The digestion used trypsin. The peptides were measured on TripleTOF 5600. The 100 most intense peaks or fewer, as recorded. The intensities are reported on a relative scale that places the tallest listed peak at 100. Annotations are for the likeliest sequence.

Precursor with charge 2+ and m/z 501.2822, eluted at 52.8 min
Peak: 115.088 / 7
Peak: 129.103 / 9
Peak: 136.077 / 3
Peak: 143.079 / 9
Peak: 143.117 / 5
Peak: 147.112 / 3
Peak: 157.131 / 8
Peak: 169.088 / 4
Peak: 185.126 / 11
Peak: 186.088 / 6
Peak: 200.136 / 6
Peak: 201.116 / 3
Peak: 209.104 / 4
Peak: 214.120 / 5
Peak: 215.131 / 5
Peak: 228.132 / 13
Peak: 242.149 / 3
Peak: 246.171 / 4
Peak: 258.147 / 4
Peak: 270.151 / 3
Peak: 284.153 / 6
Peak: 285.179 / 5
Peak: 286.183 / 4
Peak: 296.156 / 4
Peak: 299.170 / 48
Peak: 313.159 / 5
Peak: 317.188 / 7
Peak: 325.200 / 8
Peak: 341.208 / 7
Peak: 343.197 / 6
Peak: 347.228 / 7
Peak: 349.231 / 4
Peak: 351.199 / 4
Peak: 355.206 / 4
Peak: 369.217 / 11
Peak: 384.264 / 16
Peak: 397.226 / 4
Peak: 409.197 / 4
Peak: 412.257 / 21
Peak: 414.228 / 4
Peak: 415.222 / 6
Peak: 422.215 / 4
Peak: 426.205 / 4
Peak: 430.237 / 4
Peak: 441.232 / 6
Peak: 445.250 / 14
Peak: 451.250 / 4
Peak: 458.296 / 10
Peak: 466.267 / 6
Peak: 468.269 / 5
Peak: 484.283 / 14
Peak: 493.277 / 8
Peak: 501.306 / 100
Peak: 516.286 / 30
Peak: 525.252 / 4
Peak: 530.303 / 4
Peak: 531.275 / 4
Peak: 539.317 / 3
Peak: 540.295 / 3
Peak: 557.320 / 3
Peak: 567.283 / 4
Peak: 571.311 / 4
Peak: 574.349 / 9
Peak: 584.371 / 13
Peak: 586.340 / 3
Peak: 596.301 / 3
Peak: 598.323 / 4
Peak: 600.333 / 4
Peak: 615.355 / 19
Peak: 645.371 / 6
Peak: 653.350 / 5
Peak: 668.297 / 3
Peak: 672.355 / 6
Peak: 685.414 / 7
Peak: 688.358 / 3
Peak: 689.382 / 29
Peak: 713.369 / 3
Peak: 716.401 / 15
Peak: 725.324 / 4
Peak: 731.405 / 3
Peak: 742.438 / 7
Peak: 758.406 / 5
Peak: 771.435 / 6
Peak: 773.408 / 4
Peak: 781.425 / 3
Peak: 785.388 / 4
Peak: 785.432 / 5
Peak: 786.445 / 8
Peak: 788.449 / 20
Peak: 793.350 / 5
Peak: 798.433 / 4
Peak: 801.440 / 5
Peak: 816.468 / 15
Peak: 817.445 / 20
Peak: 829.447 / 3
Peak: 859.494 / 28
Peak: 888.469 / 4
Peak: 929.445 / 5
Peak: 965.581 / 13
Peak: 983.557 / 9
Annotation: 115.088 (a(2)), 129.103 (y(1)-H2O), 143.079 (b(2)), 147.112 (y(1)), 214.120 (b(3)), 347.228 (y(3)), 557.320 (y(5)-NH3), 574.349 (y(5)), 672.355 (y(6)-NH3), 689.382 (y(6)), 771.435 (y(7)-NH3), 788.449 (y(7)), 859.494 (y(8))
Interpretation: AAAVDNITVK
Estimated probability: 99%
Modified residues: none
Molecular formula: C43H76N12O15
Monoisotopic mass: 1000.5553 Da
Intensity explained: 17%
Bond coverage: 6 of 9
Observed mass: 1000.550 Da
Order not shown by the fragments: N6-I7, T8-V9